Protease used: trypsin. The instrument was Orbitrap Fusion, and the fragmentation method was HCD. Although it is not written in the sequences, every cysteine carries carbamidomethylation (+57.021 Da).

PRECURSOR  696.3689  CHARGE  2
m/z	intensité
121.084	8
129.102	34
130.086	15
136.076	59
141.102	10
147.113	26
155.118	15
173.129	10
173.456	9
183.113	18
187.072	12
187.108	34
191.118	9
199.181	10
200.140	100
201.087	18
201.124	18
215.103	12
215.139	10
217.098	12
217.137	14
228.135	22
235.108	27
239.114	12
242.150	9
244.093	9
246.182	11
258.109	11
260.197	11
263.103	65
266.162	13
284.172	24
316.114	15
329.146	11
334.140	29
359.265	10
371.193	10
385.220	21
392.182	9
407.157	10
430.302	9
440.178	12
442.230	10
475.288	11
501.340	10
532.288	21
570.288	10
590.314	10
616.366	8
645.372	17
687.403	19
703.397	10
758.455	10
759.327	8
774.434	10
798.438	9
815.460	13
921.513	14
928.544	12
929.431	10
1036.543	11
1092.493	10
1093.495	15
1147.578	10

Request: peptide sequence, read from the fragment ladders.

Precursor neutral mass is 1390.723 Da (m/z 696.3689, charge state 2+).

In the y series, reading runs from the C-terminus and begins at water plus a proton (19.018):
y1 147.113: +128.095 = K
y2 284.172: +137.059 = H
y3 385.220: +101.048 = T
y4 532.288: +147.068 = F
y5 645.372: +113.084 = L/I
y6 758.455: +113.083 = L/I
y7 921.513: +163.058 = Y
y8 1036.543: +115.030 = D
End of the y ladder to MH+: 355.19 = a gap, left open

Result: {355.19}DYLLFTHK, incomplete where a mass is shown. L stands for leucine or isoleucine, which have the same mass.

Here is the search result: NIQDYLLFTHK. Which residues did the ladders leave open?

- NIQ: calculated 355.186, observed 355.19
Its calculated mass is 1390.725 Da, and the precursor gives 1390.723.

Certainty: near certain, 99%
Peaks accounted for:
y1-H2O+	129.102
y1-NH3+	130.086
imm. Y	136.076
y1+	147.113
a2+	200.140
b2+	228.135
y2-H2O+	266.162
y2+	284.172
y3+	385.220
int DYL	392.182
int QDY	407.157
y4+	532.288
y5+	645.372
y6+	758.455
y7+	921.513
y8+	1036.543
y9-NH3+	1147.578
Probably co-isolated: FDAELQADAALVK, 2+, precursor 695.86. Ions: y2+ 246.182, b2+ 263.103, b3+ 334.140, y3+ 359.265, y4+ 430.302, y5+ 501.340, y6+ 616.366, y7+ 687.403, y8+ 815.460, y9+ 928.544